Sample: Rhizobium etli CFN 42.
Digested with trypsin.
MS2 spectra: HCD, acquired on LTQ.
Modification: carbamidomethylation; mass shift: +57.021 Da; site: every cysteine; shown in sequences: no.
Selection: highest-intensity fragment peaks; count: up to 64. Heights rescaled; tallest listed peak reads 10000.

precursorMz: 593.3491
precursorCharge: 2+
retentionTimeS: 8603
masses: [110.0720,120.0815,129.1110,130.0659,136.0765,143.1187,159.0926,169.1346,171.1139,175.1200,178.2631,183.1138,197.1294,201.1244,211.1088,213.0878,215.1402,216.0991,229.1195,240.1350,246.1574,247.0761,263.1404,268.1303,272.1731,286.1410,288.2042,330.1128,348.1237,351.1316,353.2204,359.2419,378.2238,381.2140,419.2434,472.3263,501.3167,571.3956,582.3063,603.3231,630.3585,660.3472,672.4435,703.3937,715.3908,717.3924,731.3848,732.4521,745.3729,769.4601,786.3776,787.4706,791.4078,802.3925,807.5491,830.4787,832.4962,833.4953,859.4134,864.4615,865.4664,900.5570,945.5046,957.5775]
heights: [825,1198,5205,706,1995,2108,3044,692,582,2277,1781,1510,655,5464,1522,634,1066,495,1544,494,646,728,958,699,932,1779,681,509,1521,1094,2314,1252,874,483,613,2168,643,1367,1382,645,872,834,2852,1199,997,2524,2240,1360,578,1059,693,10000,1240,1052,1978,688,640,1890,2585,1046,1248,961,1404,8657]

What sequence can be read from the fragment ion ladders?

With a charge of 2+, the precursor at m/z 593.3491 amounts to 1184.684 Da as a neutral molecule.

y series, read from the C-terminus, beginning at water plus a proton (19.018):
y1 175.1200: +156.1022 = R
y2 288.2042: +113.0842 = L/I
y3 359.2419: +71.0377 = A
y4 472.3263: +113.0844 = L/I
y5 571.3956: +99.0693 = V
y6 672.4435: +101.0479 = T
y7 787.4706: +115.0271 = D
y8 900.5570: +113.0864 = L/I
y9 957.5775: +57.0205 = G
Beyond the last y ion, up to the whole peptide (MH+): 228.11 = a gap that fits D + L/I, or E + V (order open)

b series, N-terminal end first, starting from the mass of a proton (1.007):
b2 229.1195: +228.1122 = a gap that fits D + L/I, or E + V, or M + P (order open)
b3 286.1410: +57.0215 = G

From these steps alone: [228.1122]GLDTVLALR. Any L could be I.

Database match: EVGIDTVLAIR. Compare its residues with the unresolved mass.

228.1122: EV, 228.111 by calculation
The whole peptide comes to 1184.676 Da, against 1184.684 measured.

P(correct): 99%
What each peak is: 787.4706 y7, 957.5775 y9, 201.1244 a2, 672.4435 y6, 175.1200 y1, 472.3263 y4, 143.1187 internal GI-28, 286.1410 b3, 229.1195 b2, 211.1088 b2-18, 571.3956 y5, 359.2419 y3, 769.4601 y7-18, 900.5570 y8, 268.1303 b3-18, 288.2042 y2, 171.1139 internal GI, 381.2140 b4-18
Probable second peptide in the scan: ELDLSEALAAR (2+, m/z 594.32): 246.1574 y2, 501.3167 y5, 630.3585 y6, 717.3924 y7, 830.4787 y8, 945.5046 y9